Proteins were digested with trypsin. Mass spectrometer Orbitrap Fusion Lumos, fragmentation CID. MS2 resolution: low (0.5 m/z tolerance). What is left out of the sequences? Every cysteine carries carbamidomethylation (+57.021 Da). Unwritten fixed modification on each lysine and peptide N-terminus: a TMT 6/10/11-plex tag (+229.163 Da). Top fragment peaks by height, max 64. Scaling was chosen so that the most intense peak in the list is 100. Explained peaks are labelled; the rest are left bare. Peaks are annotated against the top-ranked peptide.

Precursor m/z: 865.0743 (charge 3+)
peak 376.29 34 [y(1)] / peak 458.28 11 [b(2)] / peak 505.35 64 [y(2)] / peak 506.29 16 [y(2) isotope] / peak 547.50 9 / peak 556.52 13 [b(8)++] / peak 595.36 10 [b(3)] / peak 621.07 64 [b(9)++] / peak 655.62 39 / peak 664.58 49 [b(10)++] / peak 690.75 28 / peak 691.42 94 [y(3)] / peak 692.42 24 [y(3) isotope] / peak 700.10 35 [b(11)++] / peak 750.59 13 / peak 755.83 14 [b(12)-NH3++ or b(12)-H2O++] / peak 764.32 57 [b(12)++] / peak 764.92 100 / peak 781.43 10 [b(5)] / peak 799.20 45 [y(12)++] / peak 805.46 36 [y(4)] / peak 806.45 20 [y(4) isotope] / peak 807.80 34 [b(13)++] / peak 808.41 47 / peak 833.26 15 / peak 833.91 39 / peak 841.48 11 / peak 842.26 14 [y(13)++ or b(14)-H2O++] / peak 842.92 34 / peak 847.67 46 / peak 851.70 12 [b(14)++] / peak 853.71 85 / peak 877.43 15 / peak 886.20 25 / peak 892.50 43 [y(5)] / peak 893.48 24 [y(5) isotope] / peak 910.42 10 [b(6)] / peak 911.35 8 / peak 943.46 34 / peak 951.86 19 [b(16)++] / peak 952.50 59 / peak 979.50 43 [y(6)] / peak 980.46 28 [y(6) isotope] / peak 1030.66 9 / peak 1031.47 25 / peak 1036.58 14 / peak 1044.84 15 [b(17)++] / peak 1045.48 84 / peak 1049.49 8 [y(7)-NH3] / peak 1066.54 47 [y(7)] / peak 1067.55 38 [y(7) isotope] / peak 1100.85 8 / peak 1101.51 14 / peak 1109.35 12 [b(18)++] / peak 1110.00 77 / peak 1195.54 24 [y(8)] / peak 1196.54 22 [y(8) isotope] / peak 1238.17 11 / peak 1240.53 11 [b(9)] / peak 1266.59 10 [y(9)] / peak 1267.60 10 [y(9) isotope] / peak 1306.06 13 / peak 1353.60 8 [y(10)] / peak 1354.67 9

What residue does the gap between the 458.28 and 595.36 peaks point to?
Here the gap is 137.08, a match for histidine (H) with its residue mass of 137.06.

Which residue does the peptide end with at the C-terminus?
K (lysine).

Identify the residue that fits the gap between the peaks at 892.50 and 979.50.
That is a gap of 87.00, so it matches serine (S) (residue mass 87.03).

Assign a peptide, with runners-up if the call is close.
LDHGEESNESAESSSNWEK
Estimated probability: 99%

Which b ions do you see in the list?
b2, b3, b5, b6, b8, b9, b10, b11, b12, b13, b14, b16, b17 and b18.